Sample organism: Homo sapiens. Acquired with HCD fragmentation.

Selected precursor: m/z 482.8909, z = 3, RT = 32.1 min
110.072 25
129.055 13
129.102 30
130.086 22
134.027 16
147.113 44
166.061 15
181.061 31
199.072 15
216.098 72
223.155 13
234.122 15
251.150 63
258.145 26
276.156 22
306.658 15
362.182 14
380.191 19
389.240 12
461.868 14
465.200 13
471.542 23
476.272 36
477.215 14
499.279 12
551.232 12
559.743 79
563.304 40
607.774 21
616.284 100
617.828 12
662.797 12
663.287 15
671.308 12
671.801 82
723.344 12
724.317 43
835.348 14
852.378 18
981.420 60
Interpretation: SQLHEQ(+0.98)C(+57.02)SSLEK
How sure: 99%
Modifications: deamidation on Q6 and carbamidomethylation on C7 | Formula: C58H95N17O24S | Theoretical neutral mass: 1445.6457 Da | Error: +3.6 ppm | Organism: Homo sapiens | Observed mass: 1445.651 Da
Ions assigned: [(616.284, "y10++"), (671.801, "y11-NH3++"), (559.743, "y9++"), (216.098, "b2"), (251.150, "internal LH"), (981.420, "y8"), (147.113, "y1"), (563.304, "y5"), (476.272, "y4"), (129.102, "y1-H2O"), (258.145, "y2-H2O"), (110.072, "immonium H"), (130.086, "y1-NH3"), (276.156, "y2"), (607.774, "y10-NH3++"), (380.191, "internal LHE"), (852.378, "y7"), (199.072, "b2-NH3"), (477.215, "p-NH3+++"), (835.348, "y7-NH3"), (362.182, "internal LHE-H2O"), (223.155, "internal LH-CO"), (389.240, "y3"), (671.308, "y11-H2O++"), (551.232, "y9-NH3++")]